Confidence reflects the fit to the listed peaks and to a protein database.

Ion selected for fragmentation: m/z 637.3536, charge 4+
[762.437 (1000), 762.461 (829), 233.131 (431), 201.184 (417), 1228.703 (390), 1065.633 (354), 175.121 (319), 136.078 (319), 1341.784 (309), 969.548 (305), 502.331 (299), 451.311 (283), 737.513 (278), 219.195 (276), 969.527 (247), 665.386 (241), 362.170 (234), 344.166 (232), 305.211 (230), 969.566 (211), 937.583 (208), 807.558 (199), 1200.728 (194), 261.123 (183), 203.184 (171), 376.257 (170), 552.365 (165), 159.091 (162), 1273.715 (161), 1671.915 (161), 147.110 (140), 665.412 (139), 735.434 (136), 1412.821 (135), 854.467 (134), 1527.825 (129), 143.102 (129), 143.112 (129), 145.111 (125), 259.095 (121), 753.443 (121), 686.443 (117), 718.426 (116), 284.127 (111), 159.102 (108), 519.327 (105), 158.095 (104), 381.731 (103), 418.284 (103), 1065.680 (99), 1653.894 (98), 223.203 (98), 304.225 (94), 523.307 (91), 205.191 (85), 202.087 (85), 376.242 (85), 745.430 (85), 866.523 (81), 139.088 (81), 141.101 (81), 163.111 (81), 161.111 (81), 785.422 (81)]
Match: (+304.21)-K(+304.21)AEQYLADSGIPYTIIR [firm, 99%]
Modifications: an iTRAQ 8-plex tag on the N-terminus and an iTRAQ 8-plex tag on K1
Elemental formula: C102[13C]14H188N28[15N]2O33
Theoretical neutral mass: 2545.4365 Da
Mass error: -20.1 ppm
Bonds covered: 12 of 16
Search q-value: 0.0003
Protein's organism: Arachis hypogaea
Residues the ladder does not order: A2-E3, S9-G10, T14-I16
Labelled peaks: Y immonium 136.078, y1-NH3 158.095, y1 175.121, intact tag 305.211, internal PYT 362.170, y6 2+ 381.731, y4 502.331, y5 665.386, b1 737.513, y6-NH3 745.430, y6 762.461, b3 937.583, b4 1065.633, b5 1228.703, p 2+ 1273.715, b6 1341.784, b7 1412.821, b8 1527.825, b10-H2O 1653.894, b10 1671.915

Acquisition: Species sampled: Arachis hypogaea. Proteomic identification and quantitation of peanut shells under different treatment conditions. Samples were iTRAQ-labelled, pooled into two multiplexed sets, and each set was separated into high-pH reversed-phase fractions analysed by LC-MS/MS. Conditions of this sample: run type: fraction series; material: shell; extract: high-pH reversed-phase peptide fraction; itraq channels: mixed treatment conditions. Proteins were subjected to digestion with trypsin. Analysis was carried out on TripleTOF 5600.